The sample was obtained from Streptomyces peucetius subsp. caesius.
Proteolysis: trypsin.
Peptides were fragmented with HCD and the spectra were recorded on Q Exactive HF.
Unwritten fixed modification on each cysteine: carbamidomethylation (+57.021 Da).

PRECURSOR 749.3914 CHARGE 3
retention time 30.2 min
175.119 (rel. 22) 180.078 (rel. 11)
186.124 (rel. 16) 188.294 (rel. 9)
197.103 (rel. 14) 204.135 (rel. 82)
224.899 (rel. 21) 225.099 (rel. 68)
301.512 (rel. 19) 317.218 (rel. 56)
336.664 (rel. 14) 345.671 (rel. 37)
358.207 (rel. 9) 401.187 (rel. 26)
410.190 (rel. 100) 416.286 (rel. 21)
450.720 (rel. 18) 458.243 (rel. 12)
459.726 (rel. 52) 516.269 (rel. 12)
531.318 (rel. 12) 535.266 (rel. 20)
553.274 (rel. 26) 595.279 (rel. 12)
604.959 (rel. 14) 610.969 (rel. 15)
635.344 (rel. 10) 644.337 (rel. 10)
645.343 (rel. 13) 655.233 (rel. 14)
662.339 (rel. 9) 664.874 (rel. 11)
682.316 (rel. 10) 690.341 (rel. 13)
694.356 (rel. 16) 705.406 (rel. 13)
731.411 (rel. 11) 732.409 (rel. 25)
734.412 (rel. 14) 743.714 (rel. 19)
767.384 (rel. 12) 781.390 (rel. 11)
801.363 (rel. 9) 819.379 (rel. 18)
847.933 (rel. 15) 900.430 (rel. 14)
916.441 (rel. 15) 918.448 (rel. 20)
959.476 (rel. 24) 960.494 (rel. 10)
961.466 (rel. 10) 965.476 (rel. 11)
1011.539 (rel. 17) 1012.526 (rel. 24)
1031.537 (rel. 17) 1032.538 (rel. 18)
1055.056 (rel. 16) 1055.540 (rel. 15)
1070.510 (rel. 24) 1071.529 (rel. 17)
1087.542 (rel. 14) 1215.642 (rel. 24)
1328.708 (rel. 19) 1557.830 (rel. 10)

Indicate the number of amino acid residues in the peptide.
Length: 21 residues.

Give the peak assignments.
186.12: y2-H2O
197.10: a2
204.14: y2
225.10: b2
317.22: y3
336.66: b7-H2O^2
345.67: b7^2
401.19: b8-H2O^2
410.19: b8^2
416.29: y4
450.72: b9-H2O^2
459.73: b9^2
516.27: b10^2
531.32: y5
535.27: b6-H2O
553.27: b6
635.34: b12-H2O^2
644.34: b12^2
662.34: a7
664.87: y12^2
690.34: b7
743.71: precursor-NH3^3
801.36: b8-H2O
819.38: b8
900.43: b9-H2O
918.45: b9
959.48: y9
965.48: b18^2
1011.54: y19^2
1031.54: b10
1032.54: b10 13C
1055.06: y20^2
1070.51: y10-NH3
1087.54: y10
1215.64: y11
1328.71: y12

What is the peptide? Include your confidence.
HSGASLHEVIKQGQENDVIGK
Chance of being right: 0.99
Close rivals: none close

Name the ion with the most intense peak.
The signal at m/z 410.190 corresponds to b8^2, namely the first 8 residues (HSGASLHE), charge 2+.